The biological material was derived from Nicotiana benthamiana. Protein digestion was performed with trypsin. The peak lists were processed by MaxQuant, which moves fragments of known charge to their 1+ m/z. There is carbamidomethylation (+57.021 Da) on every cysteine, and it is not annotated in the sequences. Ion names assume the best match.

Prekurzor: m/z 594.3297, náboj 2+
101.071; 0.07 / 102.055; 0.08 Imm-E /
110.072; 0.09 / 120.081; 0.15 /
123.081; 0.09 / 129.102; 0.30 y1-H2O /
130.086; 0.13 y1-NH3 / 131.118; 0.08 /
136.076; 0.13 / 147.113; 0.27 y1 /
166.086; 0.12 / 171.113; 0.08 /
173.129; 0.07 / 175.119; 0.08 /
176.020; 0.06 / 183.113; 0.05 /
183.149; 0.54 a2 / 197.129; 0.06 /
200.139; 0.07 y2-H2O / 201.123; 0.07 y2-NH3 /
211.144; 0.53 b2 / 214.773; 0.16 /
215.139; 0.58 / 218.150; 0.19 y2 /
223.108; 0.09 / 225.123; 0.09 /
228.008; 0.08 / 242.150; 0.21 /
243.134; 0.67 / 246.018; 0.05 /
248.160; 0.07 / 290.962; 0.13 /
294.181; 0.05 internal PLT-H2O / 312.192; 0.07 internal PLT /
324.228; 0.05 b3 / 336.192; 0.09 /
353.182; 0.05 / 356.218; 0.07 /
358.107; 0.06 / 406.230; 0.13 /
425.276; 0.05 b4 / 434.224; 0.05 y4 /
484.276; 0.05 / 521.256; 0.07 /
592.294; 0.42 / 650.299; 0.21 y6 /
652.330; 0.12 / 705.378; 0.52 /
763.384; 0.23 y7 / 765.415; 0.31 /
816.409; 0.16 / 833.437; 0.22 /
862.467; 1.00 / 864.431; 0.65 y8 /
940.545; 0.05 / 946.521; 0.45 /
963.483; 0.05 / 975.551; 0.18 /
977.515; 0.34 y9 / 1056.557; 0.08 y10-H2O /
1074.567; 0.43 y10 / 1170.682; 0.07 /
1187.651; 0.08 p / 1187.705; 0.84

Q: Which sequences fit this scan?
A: {"LPLTLSESEAK": "firm, 99%"}

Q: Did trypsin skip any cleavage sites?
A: None.

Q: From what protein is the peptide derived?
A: Translation initiation factor eIF2B subunit delta (LOC104222097, A0A1U7VYY3, Nicotiana sylvestris), residues 399 to 409 (shared; other genes: 1).

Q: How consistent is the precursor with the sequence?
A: By calculation the m/z is 594.3295, which means an error of +0.3 ppm.